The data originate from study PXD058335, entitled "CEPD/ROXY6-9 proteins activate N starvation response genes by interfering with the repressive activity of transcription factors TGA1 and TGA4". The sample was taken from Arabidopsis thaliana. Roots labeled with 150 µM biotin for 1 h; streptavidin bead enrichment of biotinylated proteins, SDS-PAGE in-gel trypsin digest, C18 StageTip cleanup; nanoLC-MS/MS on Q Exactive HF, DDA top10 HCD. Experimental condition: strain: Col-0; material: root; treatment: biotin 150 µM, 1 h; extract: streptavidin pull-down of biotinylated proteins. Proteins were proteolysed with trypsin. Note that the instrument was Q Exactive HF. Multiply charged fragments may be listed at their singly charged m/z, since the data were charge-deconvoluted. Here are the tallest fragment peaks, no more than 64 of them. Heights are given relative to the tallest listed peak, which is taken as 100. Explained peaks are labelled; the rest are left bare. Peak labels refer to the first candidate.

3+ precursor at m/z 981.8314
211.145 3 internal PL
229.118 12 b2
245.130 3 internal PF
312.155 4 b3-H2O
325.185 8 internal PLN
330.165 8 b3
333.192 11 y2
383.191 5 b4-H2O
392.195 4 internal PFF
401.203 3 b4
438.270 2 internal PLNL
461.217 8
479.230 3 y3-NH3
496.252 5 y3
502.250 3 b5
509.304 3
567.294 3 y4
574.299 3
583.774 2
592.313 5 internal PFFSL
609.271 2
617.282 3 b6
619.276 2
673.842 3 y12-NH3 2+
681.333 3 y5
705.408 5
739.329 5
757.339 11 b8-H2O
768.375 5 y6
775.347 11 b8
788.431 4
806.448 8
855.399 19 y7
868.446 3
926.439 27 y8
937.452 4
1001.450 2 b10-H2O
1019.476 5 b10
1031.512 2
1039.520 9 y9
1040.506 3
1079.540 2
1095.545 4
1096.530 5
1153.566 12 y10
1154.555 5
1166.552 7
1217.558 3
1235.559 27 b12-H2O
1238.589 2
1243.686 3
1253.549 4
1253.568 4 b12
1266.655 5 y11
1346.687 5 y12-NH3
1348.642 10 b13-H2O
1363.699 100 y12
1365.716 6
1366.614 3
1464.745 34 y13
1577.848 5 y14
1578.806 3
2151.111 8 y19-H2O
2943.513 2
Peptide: VETATDSAPFFSLLTPLNLASSNAYWK (prob. 0.99)
Modifications: none | Theoretical neutral mass: 2942.4702 Da | Precursor mass error: +0.7 ppm | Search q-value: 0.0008 | Residues the ladder does not order: V1-E2, S7-A8, P9-F10, F11-S12, W26-K27